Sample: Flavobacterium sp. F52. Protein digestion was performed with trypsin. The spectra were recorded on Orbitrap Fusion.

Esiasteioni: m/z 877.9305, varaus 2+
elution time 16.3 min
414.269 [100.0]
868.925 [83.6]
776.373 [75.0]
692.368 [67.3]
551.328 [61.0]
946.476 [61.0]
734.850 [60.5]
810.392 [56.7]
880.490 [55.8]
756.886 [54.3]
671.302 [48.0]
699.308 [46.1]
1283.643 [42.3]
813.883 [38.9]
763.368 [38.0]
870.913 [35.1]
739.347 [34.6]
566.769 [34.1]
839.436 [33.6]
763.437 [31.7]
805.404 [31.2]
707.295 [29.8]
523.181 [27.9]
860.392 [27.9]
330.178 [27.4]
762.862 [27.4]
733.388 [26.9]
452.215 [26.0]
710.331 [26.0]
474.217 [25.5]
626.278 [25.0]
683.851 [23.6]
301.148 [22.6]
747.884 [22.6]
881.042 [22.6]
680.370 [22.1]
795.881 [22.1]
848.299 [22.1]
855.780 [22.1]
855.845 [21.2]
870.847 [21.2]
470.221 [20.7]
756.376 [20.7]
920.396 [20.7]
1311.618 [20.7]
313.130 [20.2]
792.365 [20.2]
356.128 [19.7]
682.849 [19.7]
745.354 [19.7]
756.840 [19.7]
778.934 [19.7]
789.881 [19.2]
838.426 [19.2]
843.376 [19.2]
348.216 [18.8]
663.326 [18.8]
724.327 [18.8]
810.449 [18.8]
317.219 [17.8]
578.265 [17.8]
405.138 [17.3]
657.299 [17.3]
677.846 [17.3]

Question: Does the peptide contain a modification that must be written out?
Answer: No, there is none to report.

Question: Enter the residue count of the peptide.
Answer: Residues: 15.

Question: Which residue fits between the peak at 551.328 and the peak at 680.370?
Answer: It works out to 129.042, which fits glutamate (E) (residue mass 129.043).

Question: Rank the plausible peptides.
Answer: WGEVHTVEHEHPLGK
Confidence: very high

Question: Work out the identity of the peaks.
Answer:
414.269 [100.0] y(4)
868.925 [83.6] parent-H2O++
776.373 [75.0] b(13)++
692.368 [67.3] ?
551.328 [61.0] y(5)
946.476 [61.0] y(8)
734.850 [60.5] ?
810.392 [56.7] ?
880.490 [55.8] ?
756.886 [54.3] ?
671.302 [48.0] b(11)++
699.308 [46.1] ?
1283.643 [42.3] y(11)
813.883 [38.9] ?
763.368 [38.0] ?
870.913 [35.1] ?
739.347 [34.6] ?
566.769 [34.1] ?
839.436 [33.6] ?
763.437 [31.7] ?
805.404 [31.2] ?
707.295 [29.8] ?
523.181 [27.9] ?
860.392 [27.9] ?
330.178 [27.4] ?
762.862 [27.4] ?
733.388 [26.9] ?
452.215 [26.0] ?
710.331 [26.0] b(6)
474.217 [25.5] ?
626.278 [25.0] ?
683.851 [23.6] ?
301.148 [22.6] ?
747.884 [22.6] ?
881.042 [22.6] ?
680.370 [22.1] y(6)
795.881 [22.1] b(14)-H2O++
848.299 [22.1] ?
855.780 [22.1] ?
855.845 [21.2] ?
870.847 [21.2] ?
470.221 [20.7] ?
756.376 [20.7] y(13)++
920.396 [20.7] ?
1311.618 [20.7] ?
313.130 [20.2] ?
792.365 [20.2] ?
356.128 [19.7] ?
682.849 [19.7] y(12)-H2O++
745.354 [19.7] ?
756.840 [19.7] ?
778.934 [19.7] ?
789.881 [19.2] ?
838.426 [19.2] ?
843.376 [19.2] ?
348.216 [18.8] ?
663.326 [18.8] ?
724.327 [18.8] ?
810.449 [18.8] ?
317.219 [17.8] y(3)
578.265 [17.8] ?
405.138 [17.3] ?
657.299 [17.3] ?
677.846 [17.3] ?

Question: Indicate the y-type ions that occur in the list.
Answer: y3, y4, y5, y6, y8, y11 and y13.

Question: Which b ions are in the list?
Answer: b6, b11 and b13.

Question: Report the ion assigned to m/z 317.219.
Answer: The ion at m/z 317.219 is y(3), corresponding to the last 3 residues (LGK), charge 1+.